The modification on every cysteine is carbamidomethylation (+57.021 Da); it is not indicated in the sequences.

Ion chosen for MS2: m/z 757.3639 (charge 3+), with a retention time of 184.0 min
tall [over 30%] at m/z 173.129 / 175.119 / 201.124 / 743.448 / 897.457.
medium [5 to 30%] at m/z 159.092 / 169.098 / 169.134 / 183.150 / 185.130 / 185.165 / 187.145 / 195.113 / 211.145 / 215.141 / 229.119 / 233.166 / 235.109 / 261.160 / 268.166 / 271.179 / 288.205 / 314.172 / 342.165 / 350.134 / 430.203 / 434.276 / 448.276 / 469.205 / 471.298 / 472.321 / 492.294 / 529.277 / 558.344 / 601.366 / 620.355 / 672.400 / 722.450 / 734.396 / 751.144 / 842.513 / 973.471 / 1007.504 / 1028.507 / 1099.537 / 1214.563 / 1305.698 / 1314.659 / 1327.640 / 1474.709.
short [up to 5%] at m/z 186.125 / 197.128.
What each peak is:
- 173.13: a2
- 175.12: y1
- 201.12: b2
- 229.12: LD internal
- 233.17: IF-CO internal
- 235.11: FS internal
- 261.16: IF internal
- 271.18: y2-NH3
- 288.21: y2
- 350.13: FSD internal
- 492.29: y4
- 620.36: y5
- 734.40: y6
- 897.46: y7
- 1028.51: y8
- 1099.54: y9
- 1214.56: y10
- 1327.64: y11
- 1474.71: y12
Best hit: SIFSDFVFLDAMYNQGFIR, 0.99
Formula: C107H152N24O29S; Precursor mass error: -7.9 ppm; Bonds covered: 12 of 18; Protein: NADH dehydrogenase [ubiquinone] 1 alpha subcomplex subunit 10, mitochondrial (NDUFA10, A0ABI7X5N5); Residues: 162-180; Precursor neutral mass: 2269.070 Da; Order not fixed by the main ion series: S1-I2, F3-V7, G16-F17

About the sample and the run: The sample was prepared from Felis catus. Sample details: material: brain tissue; health: healthy. Digested with trypsin. Spectra were acquired by HCD fragmentation; the instrument was Q Exactive HF.